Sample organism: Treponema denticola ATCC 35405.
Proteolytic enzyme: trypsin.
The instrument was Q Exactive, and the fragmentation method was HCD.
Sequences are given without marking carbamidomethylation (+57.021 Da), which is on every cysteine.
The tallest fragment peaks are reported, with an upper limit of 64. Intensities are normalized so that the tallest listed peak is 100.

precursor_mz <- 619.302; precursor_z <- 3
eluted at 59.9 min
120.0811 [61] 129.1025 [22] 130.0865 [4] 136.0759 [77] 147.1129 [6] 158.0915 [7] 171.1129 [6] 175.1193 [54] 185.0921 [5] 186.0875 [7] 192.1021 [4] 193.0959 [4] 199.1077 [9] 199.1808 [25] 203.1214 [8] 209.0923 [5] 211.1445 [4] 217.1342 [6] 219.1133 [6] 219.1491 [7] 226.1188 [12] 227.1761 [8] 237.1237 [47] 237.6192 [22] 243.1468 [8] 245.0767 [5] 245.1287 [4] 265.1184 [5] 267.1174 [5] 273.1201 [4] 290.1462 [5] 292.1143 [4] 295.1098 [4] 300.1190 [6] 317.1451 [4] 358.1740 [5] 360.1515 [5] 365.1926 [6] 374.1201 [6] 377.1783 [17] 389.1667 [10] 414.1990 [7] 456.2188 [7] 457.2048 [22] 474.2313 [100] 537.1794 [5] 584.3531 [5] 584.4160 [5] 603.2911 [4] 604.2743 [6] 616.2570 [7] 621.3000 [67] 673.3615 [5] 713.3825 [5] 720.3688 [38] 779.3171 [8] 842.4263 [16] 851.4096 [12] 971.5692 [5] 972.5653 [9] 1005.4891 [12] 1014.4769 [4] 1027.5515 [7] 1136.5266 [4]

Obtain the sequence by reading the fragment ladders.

For the precursor at m/z 619.302 in charge state 3+, the neutral mass is 1854.884 Da.

In the y series, reading runs from the C-terminus and begins at water plus a proton (19.018):
y1 175.1193: +156.1015 = R
y2 290.1462: +115.0269 = D
y3 377.1783: +87.0321 = S
y4 474.2313: +97.0530 = P
y5 621.3000: +147.0687 = F
y6 720.3688: +99.0688 = V
y7 851.4096: +131.0408 = M
y8 1014.4769: +163.0673 = Y
Remaining mass between the last y ion and MH+: 841.41 = a gap (residues unknown)

Beginning at a proton (1.007), read the b ions from the N-terminus:
b2 227.1761: +226.1688 = tentatively L/I + L/I
b 713.3825: +486.2064 = a gap (residues unknown)
b 842.4263: +129.0438 = E
b 1005.4891: +163.0628 = Y
b 1136.5266: +131.0375 = M

Together the steps give (226.1688 Da)(486.2064 Da)EYMVFPSDR, with each open stretch written as its mass.

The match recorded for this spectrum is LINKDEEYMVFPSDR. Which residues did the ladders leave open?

LI accounts for the 226.1688 gap (calc. 226.168).
NKDE accounts for the 486.2064 gap (calc. 486.207).
Whole peptide: calculated 1854.882 Da, measured 1854.884.

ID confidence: 99%
Assigned peaks: 120.0811: imm F, 136.0759: imm Y, 158.0915: y1-NH3, 175.1193: y1, 185.0921: internal PS, 199.1808: a2, 217.1342: internal FP-CO, 227.1761: b2, 237.6192: y4++, 243.1468: internal NK, 245.0767: internal DE, 245.1287: internal FP, 267.1174: internal YM-CO, 273.1201: y2-NH3, 290.1462: y2, 295.1098: internal YM, 300.1190: internal PSD, 358.1740: internal NKD, 360.1515: y3-NH3, 374.1201: internal DEE, 377.1783: y3, 456.2188: y4-H2O, 457.2048: y4-NH3, 474.2313: y4, 537.1794: internal DEEY, 603.2911: y5-H2O, 604.2743: y5-NH3, 621.3000: y5, 713.3825: b6, 720.3688: y6, 842.4263: b7, 851.4096: y7, 1005.4891: b8, 1014.4769: y8, 1136.5266: b9